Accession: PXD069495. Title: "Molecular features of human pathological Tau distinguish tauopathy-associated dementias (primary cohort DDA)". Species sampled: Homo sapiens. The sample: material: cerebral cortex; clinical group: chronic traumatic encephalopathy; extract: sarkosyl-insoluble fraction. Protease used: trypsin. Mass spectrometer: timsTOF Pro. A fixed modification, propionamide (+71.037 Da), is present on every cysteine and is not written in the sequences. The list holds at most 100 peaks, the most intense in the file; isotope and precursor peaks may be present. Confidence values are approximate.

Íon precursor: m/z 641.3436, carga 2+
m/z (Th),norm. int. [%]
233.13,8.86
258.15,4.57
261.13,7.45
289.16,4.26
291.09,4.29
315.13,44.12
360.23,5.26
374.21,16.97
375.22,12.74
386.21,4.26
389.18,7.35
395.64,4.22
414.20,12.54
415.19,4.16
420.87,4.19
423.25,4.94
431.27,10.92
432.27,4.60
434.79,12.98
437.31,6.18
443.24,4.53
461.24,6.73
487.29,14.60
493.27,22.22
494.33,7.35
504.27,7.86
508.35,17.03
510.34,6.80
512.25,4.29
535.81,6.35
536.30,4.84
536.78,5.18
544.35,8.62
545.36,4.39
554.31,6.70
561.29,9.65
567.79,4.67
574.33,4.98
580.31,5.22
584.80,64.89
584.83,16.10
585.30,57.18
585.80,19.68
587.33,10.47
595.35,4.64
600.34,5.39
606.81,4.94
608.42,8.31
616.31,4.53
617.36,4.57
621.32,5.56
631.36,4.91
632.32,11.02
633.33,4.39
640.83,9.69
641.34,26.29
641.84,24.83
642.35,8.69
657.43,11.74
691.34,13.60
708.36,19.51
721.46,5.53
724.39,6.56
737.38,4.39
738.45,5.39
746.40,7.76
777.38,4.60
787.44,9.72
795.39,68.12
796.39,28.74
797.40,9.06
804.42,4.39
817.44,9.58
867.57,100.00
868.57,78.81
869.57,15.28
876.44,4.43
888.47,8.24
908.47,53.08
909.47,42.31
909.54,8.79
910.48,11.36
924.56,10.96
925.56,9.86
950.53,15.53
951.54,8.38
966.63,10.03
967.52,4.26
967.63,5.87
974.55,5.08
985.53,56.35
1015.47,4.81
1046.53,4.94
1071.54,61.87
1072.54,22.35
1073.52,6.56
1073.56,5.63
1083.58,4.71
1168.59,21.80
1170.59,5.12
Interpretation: IPYLSFGEVEK 99%
PTMs: none | Elemental formula: C61H92N12O18 | Error: +5.8 ppm | Backbone bonds with an ion: 8 of 10 | Source protein: E3 ubiquitin-protein ligase UBR4 (UBR4, Q5T4S7) | Taxon: Homo sapiens | Measured neutral mass: 1280.673 Da | Peptide ends: one end was not made by the enzyme | Residues whose order the peaks leave open: V9-K11
Peak assignments:
y2-H2O 258.15
b3 374.21
y3 375.22
b4 487.29
y4 504.27
y5 561.29
b5 574.33
y10²⁺ 584.80
y10²⁺ isotope 585.30
y10²⁺ 2nd isotope 585.80
prec²⁺ 641.34
prec²⁺ isotope 641.84
prec²⁺ 2nd isotope 642.35
y6-NH3 691.34
y6 708.36
y7-H2O 777.38
y7 795.39
y7 isotope 796.39
y7 2nd isotope 797.40
y8 908.47
y8 isotope 909.47
y8 2nd isotope 910.48
y9 1071.54
y9 isotope 1072.54
y10 1168.59